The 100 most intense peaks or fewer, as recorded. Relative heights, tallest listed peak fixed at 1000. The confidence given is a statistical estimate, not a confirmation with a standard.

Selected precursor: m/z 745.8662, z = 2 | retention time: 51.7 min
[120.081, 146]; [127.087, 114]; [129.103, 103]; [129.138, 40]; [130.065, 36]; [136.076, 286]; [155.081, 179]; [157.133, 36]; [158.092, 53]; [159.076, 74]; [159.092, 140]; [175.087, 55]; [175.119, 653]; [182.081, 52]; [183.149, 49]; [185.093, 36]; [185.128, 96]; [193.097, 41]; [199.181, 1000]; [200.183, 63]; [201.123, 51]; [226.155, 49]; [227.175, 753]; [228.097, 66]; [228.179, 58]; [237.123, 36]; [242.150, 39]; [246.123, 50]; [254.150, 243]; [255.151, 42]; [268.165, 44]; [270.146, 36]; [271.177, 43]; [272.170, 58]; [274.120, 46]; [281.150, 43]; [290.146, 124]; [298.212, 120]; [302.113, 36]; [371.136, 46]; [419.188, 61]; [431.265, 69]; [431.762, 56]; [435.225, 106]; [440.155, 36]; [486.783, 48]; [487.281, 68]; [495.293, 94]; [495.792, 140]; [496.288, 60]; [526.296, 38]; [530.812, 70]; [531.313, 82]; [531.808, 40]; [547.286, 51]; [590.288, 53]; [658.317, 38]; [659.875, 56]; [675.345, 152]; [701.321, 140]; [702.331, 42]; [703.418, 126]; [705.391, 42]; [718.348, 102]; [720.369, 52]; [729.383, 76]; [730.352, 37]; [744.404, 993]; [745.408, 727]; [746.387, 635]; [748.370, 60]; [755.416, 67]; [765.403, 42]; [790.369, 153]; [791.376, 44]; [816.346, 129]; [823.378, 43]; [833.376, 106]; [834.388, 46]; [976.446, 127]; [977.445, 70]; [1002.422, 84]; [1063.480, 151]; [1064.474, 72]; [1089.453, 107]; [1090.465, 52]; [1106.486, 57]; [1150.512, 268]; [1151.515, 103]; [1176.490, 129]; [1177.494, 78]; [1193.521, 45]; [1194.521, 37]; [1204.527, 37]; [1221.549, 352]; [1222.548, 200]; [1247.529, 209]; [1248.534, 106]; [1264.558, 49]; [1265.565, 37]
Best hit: LLASSWDQK[+43.0058]EDR
Confidence: tentative, 60%
Precursor neutral mass: 1489.718 Da
Fragment assignments: {"157.13": "internal LA-CO", "158.09": "y1-NH3", "159.08": "internal AS", "159.09": "imm W", "175.12": "y1", "185.13": "internal LA", "199.18": "a2", "200.18": "a2 iso1", "227.18": "b2", "228.18": "b2 iso1", "246.12": "internal SW-CO", "274.12": "internal SW", "290.15": "y2", "298.21": "b3", "302.11": "internal WD", "419.19": "y3", "590.29": "y4", "701.32": "y5-NH3", "702.33": "y5-NH3 iso1", "718.35": "y5", "816.35": "y6-NH3", "833.38": "y6", "1002.42": "y7-NH3", "1089.45": "y8-NH3", "1090.47": "y8-NH3 iso1", "1106.49": "y8", "1176.49": "y9-NH3", "1177.49": "y9-NH3 iso1", "1193.52": "y9", "1194.52": "y9 iso1", "1247.53": "y10-NH3", "1248.53": "y10-NH3 iso1", "1264.56": "y10", "1265.57": "y10 iso1"}

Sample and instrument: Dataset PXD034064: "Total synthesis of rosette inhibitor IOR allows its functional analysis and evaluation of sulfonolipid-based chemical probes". Enzymatic digestion was performed using trypsin.